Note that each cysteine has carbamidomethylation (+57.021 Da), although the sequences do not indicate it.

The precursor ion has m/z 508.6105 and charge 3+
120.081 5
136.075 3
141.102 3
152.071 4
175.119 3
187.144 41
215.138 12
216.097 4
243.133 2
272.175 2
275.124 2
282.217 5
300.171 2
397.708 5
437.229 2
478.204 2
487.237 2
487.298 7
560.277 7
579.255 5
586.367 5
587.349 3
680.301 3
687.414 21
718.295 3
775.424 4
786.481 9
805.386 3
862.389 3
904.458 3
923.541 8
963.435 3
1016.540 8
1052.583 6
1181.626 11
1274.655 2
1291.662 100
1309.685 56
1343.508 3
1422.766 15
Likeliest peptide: TLQEEHVTVAQLR [0.99]
Chemical formula: C65H110N20O22; Precursor error: -0.4 ppm; Bonds covered: 10 of 12; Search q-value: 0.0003; Protein: Plectin (Plec, Q9QXS1); Location: 1740-1752; Organism: Mus musculus; Neutral mass: 1522.810 Da; Residues the ladder does not order: A10-L12
Labelled peaks:
120.081 5 unassigned
136.075 3 unassigned
141.102 3 unassigned
152.071 4 unassigned
175.119 3 y1
187.144 41 a2
215.138 12 b2
216.097 4 unassigned
243.133 2 unassigned
272.175 2 unassigned
275.124 2 unassigned
282.217 5 unassigned
300.171 2 unassigned
397.708 5 unassigned
437.229 2 unassigned
478.204 2 unassigned
487.237 2 unassigned
487.298 7 y4
560.277 7 unassigned
579.255 5 unassigned
586.367 5 y5
587.349 3 unassigned
680.301 3 unassigned
687.414 21 y6
718.295 3 unassigned
775.424 4 unassigned
786.481 9 y7
805.386 3 unassigned
862.389 3 unassigned
904.458 3 unassigned
923.541 8 y8
963.435 3 unassigned
1016.540 8 unassigned
1052.583 6 y9
1181.626 11 y10
1274.655 2 unassigned
1291.662 100 y11-18
1309.685 56 y11
1343.508 3 unassigned
1422.766 15 y12

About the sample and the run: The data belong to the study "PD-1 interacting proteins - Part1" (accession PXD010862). Derived from Mus musculus. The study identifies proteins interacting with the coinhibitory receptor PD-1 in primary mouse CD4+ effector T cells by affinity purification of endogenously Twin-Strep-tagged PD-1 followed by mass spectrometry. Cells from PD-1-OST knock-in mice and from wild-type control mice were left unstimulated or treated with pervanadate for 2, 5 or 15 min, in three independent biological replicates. Conditions of this sample: material: CD4+ effector T cells; extract: Strep-Tactin affinity purification of PD-1 complexes. Digested with trypsin. The instrument in this experiment was Orbitrap Fusion Lumos. Charge deconvolution was applied to those fragments whose charge was readable.